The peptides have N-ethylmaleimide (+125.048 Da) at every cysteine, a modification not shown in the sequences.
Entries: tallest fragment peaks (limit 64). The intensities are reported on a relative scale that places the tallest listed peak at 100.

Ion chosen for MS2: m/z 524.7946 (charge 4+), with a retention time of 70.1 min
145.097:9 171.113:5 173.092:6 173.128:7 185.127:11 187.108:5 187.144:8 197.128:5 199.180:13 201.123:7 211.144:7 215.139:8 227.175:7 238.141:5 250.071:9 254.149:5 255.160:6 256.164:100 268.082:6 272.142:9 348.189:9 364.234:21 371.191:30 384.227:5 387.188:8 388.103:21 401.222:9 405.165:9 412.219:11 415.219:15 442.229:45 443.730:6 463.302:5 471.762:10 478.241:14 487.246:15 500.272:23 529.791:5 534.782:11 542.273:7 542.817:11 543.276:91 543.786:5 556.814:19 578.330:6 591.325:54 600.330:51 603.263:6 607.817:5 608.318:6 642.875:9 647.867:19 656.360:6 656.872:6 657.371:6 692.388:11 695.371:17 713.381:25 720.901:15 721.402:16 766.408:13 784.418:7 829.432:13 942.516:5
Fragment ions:
- y2, 256.164
- y5, 543.276
- b11-18^2, 591.325
- b11^2, 600.330
- y4, 442.229
- y3, 371.191
- y7, 713.381
- b9^2, 500.272
- b3, 364.234
- b12-18^2, 647.867
- b10^2, 556.814
- y7-18, 695.371
- b14^2 isotope, 721.402
- b14^2, 720.901
- b7^2, 415.219
- b7, 829.432
- y8-18, 766.408
- a2, 199.180
- y1, 185.127
- b13^2, 692.388
- b8^2, 471.762
- int TA-28, 145.097
- y7-18^2, 348.189
- y5^2, 272.142
- int LT-28, 187.144
- int LT, 215.139
- int IS-28, 173.128
- y8, 784.418
- int IS, 201.123
- b2, 227.175
- y6, 656.360
- b5, 578.330
- b12^2 isotope, 657.371
- int TA, 173.092
- b12^2, 656.872
- b8, 942.516
- int IG, 171.113
- int LT-18, 197.128
- b4, 463.302
Potential peptides:
1. ILHVDNHIGISIAGLTADAR[+10.0083], 0.99
Formula: C85[13C]6H152N24[15N]4O28
Mass error: +3.8 ppm
Intensity explained: 78%
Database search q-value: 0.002
Measured neutral mass: 2095.149 Da
Residues whose order the peaks leave open: N6-H7

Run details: The sample was digested using trypsin. Acquisition: HCD on Q Exactive HF.